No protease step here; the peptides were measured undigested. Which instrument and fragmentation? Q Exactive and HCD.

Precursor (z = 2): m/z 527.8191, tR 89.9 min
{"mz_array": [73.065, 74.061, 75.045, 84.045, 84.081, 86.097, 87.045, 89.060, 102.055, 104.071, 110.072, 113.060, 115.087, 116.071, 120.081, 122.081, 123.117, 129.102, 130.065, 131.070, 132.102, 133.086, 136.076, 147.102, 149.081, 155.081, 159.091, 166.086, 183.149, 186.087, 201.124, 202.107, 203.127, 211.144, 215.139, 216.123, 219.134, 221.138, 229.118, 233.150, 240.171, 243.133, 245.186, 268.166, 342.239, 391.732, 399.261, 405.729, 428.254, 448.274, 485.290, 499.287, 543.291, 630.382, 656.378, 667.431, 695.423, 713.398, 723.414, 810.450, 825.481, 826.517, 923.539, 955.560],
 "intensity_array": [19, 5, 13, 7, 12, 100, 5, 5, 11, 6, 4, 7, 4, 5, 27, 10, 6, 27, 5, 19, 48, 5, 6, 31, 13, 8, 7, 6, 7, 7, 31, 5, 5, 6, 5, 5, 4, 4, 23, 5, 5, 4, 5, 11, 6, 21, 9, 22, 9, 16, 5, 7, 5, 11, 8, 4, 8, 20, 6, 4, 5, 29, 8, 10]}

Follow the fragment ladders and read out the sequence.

For precursor m/z 527.8191 and charge 2+: neutral mass 1053.624 Da.

The y ions, taken from the C-terminus, build up from water plus a proton (19.018):
y1 132.102: +113.084 = L/I
y2 245.186: +113.084 = L/I
y3 342.239: +97.053 = P
y4 399.261: +57.022 = G
y 826.517: +427.256 = a gap that this step does not resolve
y 955.560: +129.043 = E
Going from the last y ion to the whole peptide (MH+): 99.07 = V

The b series goes from the N-terminus, and its starting value is a proton (1.007):
b2 229.118: +228.111 = a gap, perhaps D + L/I, or E + V, or M + P
b4 543.291: +314.173 = a gap, perhaps K + W
b5 656.378: +113.087 = L/I
b6 713.398: +57.020 = G
b7 810.450: +97.052 = P
b8 923.539: +113.089 = L/I
Step from the final b ion to the whole peptide (MH+ - H2O): 113.08 = L/I

Result: VE[314.173 Da]LGPLL, incomplete where a mass is shown. Mass does not tell L from I, so L stands for either.

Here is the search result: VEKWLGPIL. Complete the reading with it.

314.173 = KW (calculated 314.174)
The peptide's calculated mass is 1053.622 Da.

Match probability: 99%
Peak identities: {"E-H2O immonium": 84.045, "K-NH3 immonium": 84.081, "L/I immonium": 86.097, "E immonium": 102.055, "y1": 132.102, "internal-GP": 155.081, "W immonium": 159.091, "internal-PI-CO": 183.149, "a2": 201.124, "internal-PI": 211.144, "b2": 229.118, "y2": 245.186, "internal-LGP": 268.166, "y3": 342.239, "y4": 399.261, "b7++": 405.729, "internal-KWLG": 485.290, "b4": 543.291, "b5": 656.378, "b6": 713.398, "b7": 810.450, "y7": 826.517, "b8": 923.539, "y8": 955.560}